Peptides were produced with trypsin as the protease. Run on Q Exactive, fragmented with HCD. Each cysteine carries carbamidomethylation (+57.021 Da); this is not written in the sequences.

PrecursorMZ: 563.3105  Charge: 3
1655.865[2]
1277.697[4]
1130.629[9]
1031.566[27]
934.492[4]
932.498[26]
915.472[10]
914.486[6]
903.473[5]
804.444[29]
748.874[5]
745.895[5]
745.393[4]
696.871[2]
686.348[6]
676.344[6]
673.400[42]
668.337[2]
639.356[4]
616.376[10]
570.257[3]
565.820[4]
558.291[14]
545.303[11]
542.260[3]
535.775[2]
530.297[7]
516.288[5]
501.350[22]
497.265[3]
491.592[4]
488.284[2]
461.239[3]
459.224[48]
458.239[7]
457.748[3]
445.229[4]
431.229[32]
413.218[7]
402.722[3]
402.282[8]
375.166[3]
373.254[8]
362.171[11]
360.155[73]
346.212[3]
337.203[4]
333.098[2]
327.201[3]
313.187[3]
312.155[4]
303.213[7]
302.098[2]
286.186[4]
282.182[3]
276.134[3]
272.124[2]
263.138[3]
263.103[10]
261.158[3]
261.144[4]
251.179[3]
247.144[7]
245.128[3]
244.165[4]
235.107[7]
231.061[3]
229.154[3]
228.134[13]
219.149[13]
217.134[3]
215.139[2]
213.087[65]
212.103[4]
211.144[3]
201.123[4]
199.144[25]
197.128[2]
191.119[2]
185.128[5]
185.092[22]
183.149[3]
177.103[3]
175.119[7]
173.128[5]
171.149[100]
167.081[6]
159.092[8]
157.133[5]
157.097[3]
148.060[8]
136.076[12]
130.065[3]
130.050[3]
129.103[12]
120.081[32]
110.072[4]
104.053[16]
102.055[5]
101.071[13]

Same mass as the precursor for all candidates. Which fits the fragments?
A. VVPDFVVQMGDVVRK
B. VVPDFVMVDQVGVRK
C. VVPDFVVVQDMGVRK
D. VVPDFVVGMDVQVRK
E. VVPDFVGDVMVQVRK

Answer: A, VVPDFVVQMGDVVRK. Tally of matched b and y ions: 20 for A, 12 for B, 13 for C, 13 for D and 12 for E.

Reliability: very high
Identified fragments: {"101.071": "Imm-Q", "104.053": "Imm-M", "120.081": "Imm-F", "129.103": "y1-H2O+", "171.149": "a2+", "185.092": "internal-PD-CO", "197.128": "internal-VP", "199.144": "b2+", "213.087": "internal-PD", "219.149": "internal-FV-CO", "228.134": "internal-VQ", "235.107": "internal-DF-CO", "247.144": "internal-FV", "251.179": "y4++", "263.103": "internal-DF", "272.124": "internal-GDV", "286.186": "y2-NH3+", "303.213": "y2+", "312.155": "internal-VPD", "327.201": "internal-VVQ", "337.203": "y6++", "346.212": "internal-FVV", "360.155": "internal-PDF", "362.171": "internal-DFV", "402.282": "y3+", "402.722": "y7++", "457.748": "y8-H2O++", "458.239": "y8-NH3++", "459.224": "internal-VPDF", "461.239": "internal-DFVV", "497.265": "y13+++", "501.350": "y4+", "516.288": "y9++", "530.297": "a5+", "558.291": "b5+", "565.820": "y10++", "616.376": "y5+", "639.356": "y11++", "673.400": "y6+", "686.348": "internal-PDFVVQ", "696.871": "y12++", "745.393": "y13++", "745.895": "y13++ M+1", "804.444": "y7+", "914.486": "y8-H2O+", "915.472": "y8-NH3+", "932.498": "y8+", "1031.566": "y9+", "1130.629": "y10+", "1277.697": "y11+"}